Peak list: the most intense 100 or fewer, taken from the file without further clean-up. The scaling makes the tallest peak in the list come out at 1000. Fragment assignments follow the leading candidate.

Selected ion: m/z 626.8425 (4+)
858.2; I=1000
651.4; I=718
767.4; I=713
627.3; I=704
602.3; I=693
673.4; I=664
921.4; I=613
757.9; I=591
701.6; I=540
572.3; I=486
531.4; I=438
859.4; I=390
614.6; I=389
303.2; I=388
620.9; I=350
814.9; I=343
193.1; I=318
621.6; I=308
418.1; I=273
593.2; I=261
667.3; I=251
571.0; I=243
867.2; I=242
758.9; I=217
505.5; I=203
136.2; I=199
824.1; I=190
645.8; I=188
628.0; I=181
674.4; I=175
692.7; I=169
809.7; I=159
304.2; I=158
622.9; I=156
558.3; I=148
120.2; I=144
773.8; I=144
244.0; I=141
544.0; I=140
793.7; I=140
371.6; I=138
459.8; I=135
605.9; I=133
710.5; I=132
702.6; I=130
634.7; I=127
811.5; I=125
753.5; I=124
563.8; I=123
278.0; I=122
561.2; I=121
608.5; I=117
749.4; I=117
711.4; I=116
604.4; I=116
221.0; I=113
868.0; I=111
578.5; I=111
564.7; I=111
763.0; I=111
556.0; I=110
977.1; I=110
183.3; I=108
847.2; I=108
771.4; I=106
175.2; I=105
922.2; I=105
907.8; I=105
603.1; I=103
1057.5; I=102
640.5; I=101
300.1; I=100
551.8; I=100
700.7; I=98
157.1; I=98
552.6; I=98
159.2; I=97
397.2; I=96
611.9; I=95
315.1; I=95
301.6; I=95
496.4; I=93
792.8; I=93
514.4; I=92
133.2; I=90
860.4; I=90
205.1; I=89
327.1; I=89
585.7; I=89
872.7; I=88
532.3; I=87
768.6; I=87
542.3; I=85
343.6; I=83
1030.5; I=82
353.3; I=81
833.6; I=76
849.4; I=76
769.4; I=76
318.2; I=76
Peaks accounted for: 157.1 (y1-H2O), 175.2 (y1), 244.0 (b2), 303.2 (y3), 397.2 (b4-NH3), 418.1 (y4), 531.4 (y5), 532.3 (y5 M+1), 542.3 (b5), 602.3 (y6), 673.4 (y7), 674.4 (y7 M+1), 701.6 (b13-H2O 2+), 710.5 (b13 2+), 757.9 (b14-H2O 2+), 767.4 (b14 2+), 858.2 (b16-H2O 2+), 867.2 (b16 2+)
Sequence: DQGLKLNHPETVSLISVAALDGAR
How sure: very strong
Alternatives: nothing close
PTMs: none
Monoisotopic mass: 2503.3395 Da
Intensity explained: 32%
Cleavages seen: 11 of 23
Protein match: Urease subunit gamma (KEC54_07345, A0AAX3WIN9)
Position in protein: 25-48
Organism: Methylorubrum extorquens
Precursor neutral mass: 2503.341 Da
Residues the ladder does not order: D1-Q2, G3-K5, L6-S13, I15-S16, G22-A23

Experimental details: The biological material was derived from Methylorubrum extorquens PA1. Sample conditions: strain: PA1; material: bacterial cells; setting: in planta (Arabidopsis thaliana phyllosphere). Protease used: trypsin. Fragment spectra were generated by HCD and measured on Orbitrap Fusion. Fragment masses are of low resolution, good to about 0.5 m/z.